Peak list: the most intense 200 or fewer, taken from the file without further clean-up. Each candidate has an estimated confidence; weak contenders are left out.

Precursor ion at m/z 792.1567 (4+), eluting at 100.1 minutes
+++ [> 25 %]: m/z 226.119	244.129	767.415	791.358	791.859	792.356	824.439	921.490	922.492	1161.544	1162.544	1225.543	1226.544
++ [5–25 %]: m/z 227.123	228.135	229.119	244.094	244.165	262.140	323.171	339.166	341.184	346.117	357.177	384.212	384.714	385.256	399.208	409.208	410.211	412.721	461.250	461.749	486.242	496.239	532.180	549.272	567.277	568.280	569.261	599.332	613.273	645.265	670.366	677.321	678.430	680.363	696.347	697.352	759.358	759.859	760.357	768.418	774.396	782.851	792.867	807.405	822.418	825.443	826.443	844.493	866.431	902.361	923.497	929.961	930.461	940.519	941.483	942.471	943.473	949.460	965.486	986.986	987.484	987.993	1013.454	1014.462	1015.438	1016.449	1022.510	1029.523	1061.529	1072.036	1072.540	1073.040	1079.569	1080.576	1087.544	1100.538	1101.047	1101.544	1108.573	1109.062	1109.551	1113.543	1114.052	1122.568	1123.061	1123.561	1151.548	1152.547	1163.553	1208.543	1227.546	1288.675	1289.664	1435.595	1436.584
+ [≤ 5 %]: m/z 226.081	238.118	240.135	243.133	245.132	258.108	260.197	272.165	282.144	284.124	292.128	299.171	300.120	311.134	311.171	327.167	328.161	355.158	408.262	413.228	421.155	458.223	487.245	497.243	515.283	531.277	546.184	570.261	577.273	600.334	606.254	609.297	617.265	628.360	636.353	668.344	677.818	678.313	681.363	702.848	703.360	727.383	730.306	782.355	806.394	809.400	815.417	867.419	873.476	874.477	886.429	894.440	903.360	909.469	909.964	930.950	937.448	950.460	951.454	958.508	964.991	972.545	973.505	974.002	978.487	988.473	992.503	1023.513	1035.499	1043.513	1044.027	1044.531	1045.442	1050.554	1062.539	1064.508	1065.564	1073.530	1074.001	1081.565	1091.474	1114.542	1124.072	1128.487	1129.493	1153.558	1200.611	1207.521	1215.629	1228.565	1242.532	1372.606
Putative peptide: RTGFSFPTQEPRPQTQNLGTPGPALSHSR selected as M+1
Reliability: very likely, 90%
Not ruled out: none close
PTMs: none
Formula: C137H214N44O43
Calculated monoisotopic mass: 3163.5911 Da
Matched intensity: 41%
Residues whose order the peaks leave open: R1-S5, P7-T8, P11-R12, P13-Q14, T15-Q16, H27-R29
Assignments:
ion	m/z
internal GPA	226.119
internal GPA 13C	227.123
internal GFS	292.128
internal PGPA	323.171
y6-NH3^2	327.167
y7^2	384.212
y7^2 13C	384.714
y3	399.208
y8^2	412.721
y9^2	461.250
y9^2 13C	461.749
y4	486.242
y4 13C	487.245
b5-H2O	531.277
b5	549.272
b10-H2O^2	567.277
y5	599.332
y5 13C	600.334
y6	670.366
b6	696.347
b6 13C	697.352
b12^2	702.848
y7	767.415
y7 13C	768.418
b14-H2O^2	806.394
y8-NH3	807.405
b14^2	815.417
y8	824.439
y8 13C	825.443
y8 13C2	826.443
b8	894.440
y9	921.490
y9 13C	922.492
y9 13C2	923.497
b16^2	929.961
b16^2 13C	930.461
b17-NH3^2	978.487
b17^2	986.986
b17^2 13C	987.484
b17^2 13C2	987.993
b9	1022.510
b9 13C	1023.513
b18^2	1043.513
b19^2	1072.036
b19^2 13C	1072.540
b19^2 13C2	1073.040
y11	1079.569
y11 13C	1080.576
b20-H2O^2	1113.543
b20-H2O^2 13C	1114.052
b20^2	1122.568
b20^2 13C	1123.061
a10	1123.561
b10	1151.548
b10 13C	1152.547
b10 13C2	1153.558
y13-H2O	1288.675

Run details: The sample comes from Homo sapiens. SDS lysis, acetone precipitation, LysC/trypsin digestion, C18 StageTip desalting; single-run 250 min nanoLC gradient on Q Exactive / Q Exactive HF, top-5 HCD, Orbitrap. Recorded for this sample: material: cell line; strain: OVCAR5. Peptides were generated by digestion with trypsin. Fragmentation by HCD.